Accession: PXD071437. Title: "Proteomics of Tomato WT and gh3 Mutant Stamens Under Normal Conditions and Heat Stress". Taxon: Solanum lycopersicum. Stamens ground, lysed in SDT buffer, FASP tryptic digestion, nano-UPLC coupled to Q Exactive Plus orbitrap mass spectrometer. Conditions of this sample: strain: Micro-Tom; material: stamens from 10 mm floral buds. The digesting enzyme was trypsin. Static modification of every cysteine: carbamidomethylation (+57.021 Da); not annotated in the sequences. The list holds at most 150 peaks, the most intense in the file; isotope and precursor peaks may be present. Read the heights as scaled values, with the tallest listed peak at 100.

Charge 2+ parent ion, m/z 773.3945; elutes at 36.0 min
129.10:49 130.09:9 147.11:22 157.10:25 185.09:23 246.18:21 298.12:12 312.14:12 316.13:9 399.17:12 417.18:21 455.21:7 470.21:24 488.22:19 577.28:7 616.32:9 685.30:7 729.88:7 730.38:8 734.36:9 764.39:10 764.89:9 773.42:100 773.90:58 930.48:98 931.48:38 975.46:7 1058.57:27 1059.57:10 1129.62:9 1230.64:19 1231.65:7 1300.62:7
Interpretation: SPMTAKPVEETEVK
Reliability: 99%
Molecular formula: C66H112N16O24S
Monoisotopic mass: 1544.7756 Da
Precursor error: -0.8 ppm
Intensity explained: 74%
Cleavages seen: 9 of 13
Protein match: Cytochrome c oxidase subunit 6b-1 (A0A3Q7G500)
Residues: 22-35
Taxon: Solanum lycopersicum
Neutral mass: 1544.774 Da
Order not shown by the fragments: P7-V8, E9-E12
Fragment ions: y1 = 147.11; y2 = 246.18; y6 = 734.36; y8 = 930.48; y9 = 1058.57; y10 = 1129.62; y11 = 1230.64; y13++ = 729.88; b2 = 185.09; b3 = 316.13; b4 = 417.18; b5 = 488.22; b6 = 616.32; b12 = 1300.62; y1-H2O = 129.10; y1-NH3 = 130.09; b3-H2O = 298.12; b4-H2O = 399.17; b5-H2O = 470.21; b11-H2O++ = 577.28; a2 = 157.10; precursor-H2O++ = 764.39; PVEE internal = 455.21; y13++ iso1 = 730.38; precursor-H2O++ iso1 = 764.89; y8 iso1 = 931.48; y9 iso1 = 1059.57; y11 iso1 = 1231.65